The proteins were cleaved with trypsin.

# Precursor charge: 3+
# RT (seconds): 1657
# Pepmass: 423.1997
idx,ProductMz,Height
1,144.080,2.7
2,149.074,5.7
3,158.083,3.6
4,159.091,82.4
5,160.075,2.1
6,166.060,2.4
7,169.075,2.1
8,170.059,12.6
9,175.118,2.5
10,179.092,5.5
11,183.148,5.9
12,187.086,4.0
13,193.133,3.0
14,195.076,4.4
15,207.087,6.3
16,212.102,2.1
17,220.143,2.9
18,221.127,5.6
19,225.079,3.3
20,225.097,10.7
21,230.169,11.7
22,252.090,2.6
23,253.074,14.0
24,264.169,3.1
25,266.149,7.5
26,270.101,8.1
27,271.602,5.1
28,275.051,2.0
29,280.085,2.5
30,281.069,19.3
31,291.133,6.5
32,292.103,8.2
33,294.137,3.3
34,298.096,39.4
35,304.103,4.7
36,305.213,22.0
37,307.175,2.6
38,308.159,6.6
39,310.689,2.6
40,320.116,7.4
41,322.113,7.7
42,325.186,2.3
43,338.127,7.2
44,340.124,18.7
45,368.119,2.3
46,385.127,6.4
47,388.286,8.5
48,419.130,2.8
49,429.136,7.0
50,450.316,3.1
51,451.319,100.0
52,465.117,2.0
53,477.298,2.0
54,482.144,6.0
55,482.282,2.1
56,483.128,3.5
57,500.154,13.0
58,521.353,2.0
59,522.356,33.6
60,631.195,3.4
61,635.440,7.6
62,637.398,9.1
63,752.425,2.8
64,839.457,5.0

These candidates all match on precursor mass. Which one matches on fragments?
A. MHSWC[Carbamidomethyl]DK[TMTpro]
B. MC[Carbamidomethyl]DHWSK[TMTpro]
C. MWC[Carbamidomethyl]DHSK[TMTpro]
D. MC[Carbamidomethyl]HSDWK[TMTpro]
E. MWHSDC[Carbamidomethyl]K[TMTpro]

Best fit: D
Matches among the b and y ions: 1 for A, 1 for B, 1 for C, 6 for D and 1 for E.

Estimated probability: 95%
Marked peaks:
451.319 → y1
637.398 → y2
752.425 → y3
839.457 → y4
429.136 → b3
631.195 → b5
310.689 → y2-NH3++
322.113 → HSD-H2O internal
340.124 → HSD internal
385.127 → C[Carbamidomethyl]HS internal
500.154 → C[Carbamidomethyl]HSD internal
159.091 → imm(W)
305.213 → whole tag